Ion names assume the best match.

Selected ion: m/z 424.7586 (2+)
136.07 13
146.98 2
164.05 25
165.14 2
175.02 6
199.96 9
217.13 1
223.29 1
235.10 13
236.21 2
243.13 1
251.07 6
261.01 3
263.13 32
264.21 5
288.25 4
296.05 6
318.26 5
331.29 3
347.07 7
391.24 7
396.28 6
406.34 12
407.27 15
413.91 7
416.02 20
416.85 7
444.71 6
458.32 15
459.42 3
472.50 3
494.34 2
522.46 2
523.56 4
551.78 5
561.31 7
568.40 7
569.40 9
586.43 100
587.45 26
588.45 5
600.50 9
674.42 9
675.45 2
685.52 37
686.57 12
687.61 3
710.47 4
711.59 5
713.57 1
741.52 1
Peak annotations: a1 (136.07), b1 (164.05), y1 (175.02), a2 (235.10), b2 (263.13), y2 (288.25), b3 (391.24), precursor-18(2+) (416.02), y4 (458.32), y4 iso1 (459.42), b5 (561.31), y5-18 (568.40), y5-17 (569.40), y5 (586.43), y5 iso1 (587.45), b6 (674.42), b6 iso1 (675.45), y6 (685.52), y6 iso1 (686.57)
Best candidate: (+26.02)-HVQGILR
Match probability: 80%
Alternatives: none of these, probability 20%
Neutral mass: 847.503 Da

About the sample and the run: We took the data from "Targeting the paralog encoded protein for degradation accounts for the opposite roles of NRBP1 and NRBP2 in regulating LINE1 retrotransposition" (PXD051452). In terms of species, the sample is from Homo sapiens. Sample details: strain: MCF-7; material: cells; extract: immunoprecipitate, in-gel trypsin digest. The protein sample was treated with trypsin for digestion. The fragment scans are low resolution (about ±0.5 m/z).